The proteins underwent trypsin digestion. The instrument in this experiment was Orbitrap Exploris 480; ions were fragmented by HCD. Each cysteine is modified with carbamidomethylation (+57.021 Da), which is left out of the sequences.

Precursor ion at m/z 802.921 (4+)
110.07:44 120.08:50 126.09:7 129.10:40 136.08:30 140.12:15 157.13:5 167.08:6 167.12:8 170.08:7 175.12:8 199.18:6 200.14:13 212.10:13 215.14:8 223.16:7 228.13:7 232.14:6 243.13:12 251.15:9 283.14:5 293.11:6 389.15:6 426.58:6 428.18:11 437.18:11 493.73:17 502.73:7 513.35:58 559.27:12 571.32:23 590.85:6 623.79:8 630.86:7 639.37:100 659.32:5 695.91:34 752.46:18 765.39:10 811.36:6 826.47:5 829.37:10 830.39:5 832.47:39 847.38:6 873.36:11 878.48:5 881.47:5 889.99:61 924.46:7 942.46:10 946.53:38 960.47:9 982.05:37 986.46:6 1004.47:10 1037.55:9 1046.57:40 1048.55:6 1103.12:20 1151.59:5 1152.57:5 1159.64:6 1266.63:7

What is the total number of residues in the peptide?
Residue count: 29.

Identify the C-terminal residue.
R, that is, arginine.

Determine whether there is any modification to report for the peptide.
The answer is yes: malonylation on K1.

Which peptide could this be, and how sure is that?
K[Malonyl]DGSASGTTLLEALDCILPPTRPTDKPLR, probability 0.99

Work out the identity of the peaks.
y1 175.12
int TL 215.14
int LE 243.13
int LDC 389.15
y11^3 426.58
b9-H2O^2 437.18
b10-H2O^2 493.73
b10^2 502.73
y4 513.35
b11^2 559.27
y10^2 590.85
b12^2 623.79
y11-NH3^2 630.86
y11^2 639.37
b13^2 659.32
y12^2 695.91
y13^2 752.46
y14^2 832.47
b9-H2O 873.36
y15-NH3^2 881.47
y15^2 889.99
y16^2 946.53
y17^2 982.05
y18-H2O^2 1037.55
y18^2 1046.57
y19^2 1103.12

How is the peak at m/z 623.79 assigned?
Assignment for m/z 623.79: b12^2, i.e. the first 12 residues (KDGSASGTTLLE), charge 2+.

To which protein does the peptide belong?
Elongation factor 1-alpha 1 (Eef1a1, P10126), residues 219 to 247.